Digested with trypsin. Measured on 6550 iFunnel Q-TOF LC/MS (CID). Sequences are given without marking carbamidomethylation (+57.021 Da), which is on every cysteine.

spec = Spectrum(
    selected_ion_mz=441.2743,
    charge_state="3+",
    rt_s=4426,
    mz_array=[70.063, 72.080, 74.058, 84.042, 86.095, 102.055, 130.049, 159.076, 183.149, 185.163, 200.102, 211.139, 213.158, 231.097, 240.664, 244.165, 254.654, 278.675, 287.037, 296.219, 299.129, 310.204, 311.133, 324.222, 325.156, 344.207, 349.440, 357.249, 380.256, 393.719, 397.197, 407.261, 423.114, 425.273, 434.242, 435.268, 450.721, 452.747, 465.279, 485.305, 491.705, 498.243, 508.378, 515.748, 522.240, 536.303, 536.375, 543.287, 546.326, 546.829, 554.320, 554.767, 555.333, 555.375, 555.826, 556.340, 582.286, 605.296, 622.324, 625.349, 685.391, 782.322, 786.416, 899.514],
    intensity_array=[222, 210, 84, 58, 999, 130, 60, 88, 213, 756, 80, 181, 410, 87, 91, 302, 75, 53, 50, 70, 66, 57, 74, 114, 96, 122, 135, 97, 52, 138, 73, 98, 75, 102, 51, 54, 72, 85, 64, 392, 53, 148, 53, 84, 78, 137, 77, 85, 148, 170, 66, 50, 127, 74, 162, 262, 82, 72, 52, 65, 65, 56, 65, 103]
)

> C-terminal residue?
Lysine, i.e. K.

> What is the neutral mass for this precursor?
1320.801 Da, i.e. (m/z − 1.00728) × 3.

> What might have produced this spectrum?
#1 LVPLLTEAGALPK	almost certain, 99%

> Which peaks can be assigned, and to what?
86.095  imm(L/I)
185.163  a2
213.158  b2
485.305  y5
244.165  y2
556.340  y6
70.063  imm(P)
72.080  imm(V)
546.829  y11-H2O 2+ isotope
546.326  y11-H2O 2+
393.719  y8 2+
102.055  imm(E)
555.333  y11 2+
899.514  y9
425.273  internal-PLLT
357.249  y3
231.097  internal-TE
74.058  y1 2+
200.102  internal-AGA
536.375  b5
625.349  internal-PLLTEA
685.391  y7
435.268  p-H2O 3+
278.675  y6 2+

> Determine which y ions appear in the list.
y1, y2, y3, y5, y6, y7, y8, y9 and y11.

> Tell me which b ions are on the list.
b2 and b5.

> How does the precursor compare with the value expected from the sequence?
Since the calculated m/z is 441.2745, the error works out to -0.5 ppm.